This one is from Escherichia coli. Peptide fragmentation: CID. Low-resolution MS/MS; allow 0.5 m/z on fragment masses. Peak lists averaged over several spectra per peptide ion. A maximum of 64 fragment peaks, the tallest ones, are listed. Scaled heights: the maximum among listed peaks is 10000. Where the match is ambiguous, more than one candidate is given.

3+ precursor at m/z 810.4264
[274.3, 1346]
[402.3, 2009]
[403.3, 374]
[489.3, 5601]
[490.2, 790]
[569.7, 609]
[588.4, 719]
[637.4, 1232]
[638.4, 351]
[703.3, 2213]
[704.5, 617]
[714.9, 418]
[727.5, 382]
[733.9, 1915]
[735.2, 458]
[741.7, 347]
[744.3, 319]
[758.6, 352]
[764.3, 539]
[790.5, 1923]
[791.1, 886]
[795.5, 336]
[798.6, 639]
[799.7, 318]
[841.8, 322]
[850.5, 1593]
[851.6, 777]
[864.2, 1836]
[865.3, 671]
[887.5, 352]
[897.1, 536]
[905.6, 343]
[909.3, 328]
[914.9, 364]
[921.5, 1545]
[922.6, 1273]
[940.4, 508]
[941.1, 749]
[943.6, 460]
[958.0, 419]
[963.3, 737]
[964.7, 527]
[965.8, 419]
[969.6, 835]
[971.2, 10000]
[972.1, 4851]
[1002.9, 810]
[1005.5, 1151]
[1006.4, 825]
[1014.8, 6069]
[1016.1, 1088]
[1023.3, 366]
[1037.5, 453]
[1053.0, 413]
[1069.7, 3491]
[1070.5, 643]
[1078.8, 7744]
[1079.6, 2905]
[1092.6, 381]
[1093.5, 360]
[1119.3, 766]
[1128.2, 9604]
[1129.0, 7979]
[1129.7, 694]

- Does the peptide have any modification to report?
  No.

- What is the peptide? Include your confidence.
  HGMVIVPIGYAAQELFDVSQVR
Probability: 99%
Alternatives: none close

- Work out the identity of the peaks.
  274.3 y2 | 402.3 y3 | 403.3 y3 M+1 | 489.3 y4 | 490.2 y4 M+1 | 588.4 y5 | 637.4 b6 | 638.4 b6 M+1 | 703.3 y6 | 733.9 b14++ | 790.5 b15++ | 850.5 y7 | 851.6 y7 M+1 | 864.2 b16++ | 897.1 y16++ | 921.5 b17++ | 971.2 b18++ | 1002.9 y18++ | 1005.5 b19-H2O++ | 1014.8 b19++ | 1069.7 b20-H2O++ | 1078.8 b20++ | 1092.6 y9 | 1128.2 b21++

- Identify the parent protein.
  NAD(P)H dehydrogenase (quinone) (wrbA, P0A8G6), residues 134 to 155.

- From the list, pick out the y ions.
  y2, y3, y4, y5, y6, y7, y9, y16 and y18.

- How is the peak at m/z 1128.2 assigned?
  That peak, m/z 1128.2, is b21++: the first 21 residues (HGMVIVPIGYAAQELFDVSQV), charge 2+.

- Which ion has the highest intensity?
  It is b18++ at m/z 971.2: the first 18 residues (HGMVIVPIGYAAQELFDV), charge 2+.